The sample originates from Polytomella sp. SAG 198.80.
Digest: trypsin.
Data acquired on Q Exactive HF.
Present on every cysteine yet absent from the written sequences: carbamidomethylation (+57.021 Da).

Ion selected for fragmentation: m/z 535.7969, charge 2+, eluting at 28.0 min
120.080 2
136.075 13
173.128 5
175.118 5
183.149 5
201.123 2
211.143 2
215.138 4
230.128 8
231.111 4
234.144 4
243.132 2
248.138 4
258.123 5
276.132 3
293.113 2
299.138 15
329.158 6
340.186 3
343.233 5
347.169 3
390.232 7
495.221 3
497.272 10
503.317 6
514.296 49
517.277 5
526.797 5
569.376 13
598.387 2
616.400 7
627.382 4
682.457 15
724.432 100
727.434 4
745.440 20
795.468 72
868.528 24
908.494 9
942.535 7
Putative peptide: QFAPIPIER
P(correct): 0.90
Modified residues: none
Molecular formula: C50H79N13O13
Monoisotopic mass: 1069.5920 Da
Precursor mass error: -11.9 ppm
Bonds covered: 6 of 8
Precursor neutral mass: 1069.579 Da
Order not fixed by the main ion series: P6-E8
Peak labels: y(6) = 724.432, y(7) = 795.468, y(4) = 514.296, y(4)-NH3 = 497.272, y(8) = 942.535, b(3)-H2O = 329.158, b(2)-H2O = 258.123, PI-CO internal = 183.149, prec-H2O++ = 526.797, y(1) = 175.118, y(5) = 627.382, a(2) = 248.138, IE-CO internal = 215.138, b(3) = 347.169, b(2) = 276.132, PIE internal = 340.186, IE internal = 243.132, immonium F = 120.080, PI internal = 211.143
Likely co-fragmented peptide: YYELLGVSK, charge 2, m/z 536.29; its peaks: y(2) = 234.144, y(4) = 390.232, y(5) = 503.317, y(6) = 616.400, y(7) = 745.440